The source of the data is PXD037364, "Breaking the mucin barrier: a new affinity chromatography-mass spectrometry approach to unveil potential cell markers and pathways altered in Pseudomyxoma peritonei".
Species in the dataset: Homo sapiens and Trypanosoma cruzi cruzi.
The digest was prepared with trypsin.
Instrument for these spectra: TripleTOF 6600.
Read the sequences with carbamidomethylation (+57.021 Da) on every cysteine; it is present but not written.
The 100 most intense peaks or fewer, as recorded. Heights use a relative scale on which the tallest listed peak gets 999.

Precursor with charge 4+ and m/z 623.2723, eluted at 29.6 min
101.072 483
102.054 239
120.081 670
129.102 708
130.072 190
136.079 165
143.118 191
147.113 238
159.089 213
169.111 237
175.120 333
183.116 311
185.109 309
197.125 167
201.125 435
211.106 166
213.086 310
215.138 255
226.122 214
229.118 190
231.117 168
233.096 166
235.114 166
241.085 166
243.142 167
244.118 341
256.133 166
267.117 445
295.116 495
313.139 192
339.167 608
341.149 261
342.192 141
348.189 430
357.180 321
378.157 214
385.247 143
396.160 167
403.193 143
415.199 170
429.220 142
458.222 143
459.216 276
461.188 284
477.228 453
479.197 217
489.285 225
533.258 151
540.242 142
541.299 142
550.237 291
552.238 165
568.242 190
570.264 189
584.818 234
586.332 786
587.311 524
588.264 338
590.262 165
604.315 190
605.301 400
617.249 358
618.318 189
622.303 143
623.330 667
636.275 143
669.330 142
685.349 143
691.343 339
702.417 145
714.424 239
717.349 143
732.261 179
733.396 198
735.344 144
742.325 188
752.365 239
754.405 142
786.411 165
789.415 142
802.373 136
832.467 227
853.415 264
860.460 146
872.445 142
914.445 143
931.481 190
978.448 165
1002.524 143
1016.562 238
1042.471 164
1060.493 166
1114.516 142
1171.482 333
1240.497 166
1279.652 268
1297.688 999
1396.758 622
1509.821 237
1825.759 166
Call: M[Oxidation]FTTAPDQVDKEDEDFQESNK, probability 99%
PTMs: oxidation on M1
Formula: C104H156N26O43S
Precursor mass error: +2.4 ppm
Explained intensity: 28%
Cleavages seen: 11 of 20
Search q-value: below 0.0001
Observed mass: 2489.060 Da
Residues whose order the peaks leave open: M1-F2, T4-A5, D7-V9, D10-K11, E12-D15, S19-N20
Labelled peaks: 101.072 [imm(Q)] | 102.054 [imm(E)] | 120.081 [imm(F)] | 129.102 [y1-H2O] | 147.113 [y1] | 267.117 [a2] | 295.116 [b2] | 341.149 [PDQ internal] | 348.189 [y3] | 396.160 [b3] | 459.216 [y4-H2O] | 477.228 [y4] | 479.197 [b4-H2O] | 550.237 [b5-H2O] | 568.242 [b5] | 588.264 [y5-NH3] | 605.301 [y5] | 735.344 [y6-NH3] | 742.325 [y12 2+] | 752.365 [y6] | 1240.497 [y10] | 1825.759 [y15]